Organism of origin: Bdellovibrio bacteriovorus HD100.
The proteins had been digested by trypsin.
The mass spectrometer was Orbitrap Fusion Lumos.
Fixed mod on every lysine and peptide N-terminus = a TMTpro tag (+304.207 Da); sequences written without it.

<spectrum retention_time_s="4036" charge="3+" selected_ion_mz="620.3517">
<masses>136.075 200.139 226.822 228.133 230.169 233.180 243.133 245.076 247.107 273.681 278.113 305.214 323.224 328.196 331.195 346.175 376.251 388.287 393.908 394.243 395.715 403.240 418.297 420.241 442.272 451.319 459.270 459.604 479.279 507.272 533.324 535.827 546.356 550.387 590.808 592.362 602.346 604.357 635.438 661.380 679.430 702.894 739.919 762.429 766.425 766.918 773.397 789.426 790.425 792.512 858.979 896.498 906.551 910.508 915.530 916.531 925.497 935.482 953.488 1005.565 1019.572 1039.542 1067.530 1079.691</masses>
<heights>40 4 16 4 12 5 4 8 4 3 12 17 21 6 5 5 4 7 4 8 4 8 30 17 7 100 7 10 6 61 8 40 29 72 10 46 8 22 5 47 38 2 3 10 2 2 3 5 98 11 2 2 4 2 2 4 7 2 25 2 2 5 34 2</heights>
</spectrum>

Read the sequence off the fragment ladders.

Precursor at m/z 620.3517 and 3+, hence neutral mass 1858.033 Da.

y series, read from the C-terminus, starting from water plus a proton (19.018):
y1 451.319: +432.301 = K(+304.21)
y2 550.387: +99.068 = V
y3 679.430: +129.043 = E
y4 792.512: +113.082 = L/I
y5 906.551: +114.039 = N
Subtract the last y ion from the whole peptide (MH+): 952.49 = unidentified residues

b ions: N-terminus first, starting mass one proton (1.007):
b1 418.297: +417.290 = L/I with the terminal +304.21
b2 546.356: +128.059 = Q
b3 661.380: +115.024 = D
b4 790.425: +129.045 = E
b5 953.488: +163.063 = Y
b6 1067.530: +114.042 = N

The assignment is LQDEYNLEVK, and calculation gives its mass as 1858.033 Da. The masses do not tell L from I, so that choice is not read from the ladders.

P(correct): 99%
Matched peaks: 136.08 -> Y immonium, 200.14 -> internal NL-CO, 228.13 -> internal NL, 243.13 -> internal LE, 245.08 -> internal DE, 278.11 -> internal YN, 305.21 -> tag ion, 418.30 -> b1, 451.32 -> y1, 546.36 -> b2, 550.39 -> y2, 661.38 -> b3, 679.43 -> y3, 762.43 -> a4, 773.40 -> b4-NH3, 790.43 -> b4, 792.51 -> y4, 906.55 -> y5, 925.50 -> a5, 935.48 -> b5-H2O, 953.49 -> b5, 1039.54 -> a6, 1067.53 -> b6